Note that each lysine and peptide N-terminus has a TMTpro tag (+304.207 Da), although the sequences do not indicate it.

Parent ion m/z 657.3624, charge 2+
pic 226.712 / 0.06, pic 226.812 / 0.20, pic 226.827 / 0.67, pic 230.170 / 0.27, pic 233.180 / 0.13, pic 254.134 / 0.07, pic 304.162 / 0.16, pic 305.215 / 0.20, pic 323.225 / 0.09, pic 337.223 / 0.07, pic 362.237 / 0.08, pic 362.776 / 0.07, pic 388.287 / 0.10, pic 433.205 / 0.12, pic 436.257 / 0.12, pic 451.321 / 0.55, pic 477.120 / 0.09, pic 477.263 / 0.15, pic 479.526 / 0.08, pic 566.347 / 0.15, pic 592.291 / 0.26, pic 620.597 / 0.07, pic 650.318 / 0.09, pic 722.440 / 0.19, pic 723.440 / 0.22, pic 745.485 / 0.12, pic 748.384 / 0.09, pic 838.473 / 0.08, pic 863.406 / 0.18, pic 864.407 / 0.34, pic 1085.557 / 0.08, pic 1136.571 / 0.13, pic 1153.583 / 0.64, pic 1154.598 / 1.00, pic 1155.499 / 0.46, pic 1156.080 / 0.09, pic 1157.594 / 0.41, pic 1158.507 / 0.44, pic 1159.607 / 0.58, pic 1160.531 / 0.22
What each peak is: 305.215: whole tag | 362.237: b1 | 451.321: y1 | 477.263: b2 | 566.347: y2 | 592.291: b3 | 722.440: y4 | 748.384: b5 | 863.406: b6
Assignment: GDDGVDK
Confidence in the match: almost certain, 98%
Molecular formula: C43[13C]14H94N10[15N]4O20; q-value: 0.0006; Protein match: Cytochrome c domain-containing protein (Bd2529, Q6MK81); Taxon: Bdellovibrio bacteriovorus; Residues whose order the peaks leave open: G4-V5

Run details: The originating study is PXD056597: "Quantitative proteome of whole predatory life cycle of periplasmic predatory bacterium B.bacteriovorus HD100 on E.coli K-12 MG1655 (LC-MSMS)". Taxonomy: Bdellovibrio bacteriovorus HD100. Sample conditions: strain: HD100 and K-12 MG1655; material: cell pellet; genotype: wild type; medium: Ca/HEPES buffer. The digesting enzyme was trypsin. MS used: Orbitrap Fusion Lumos.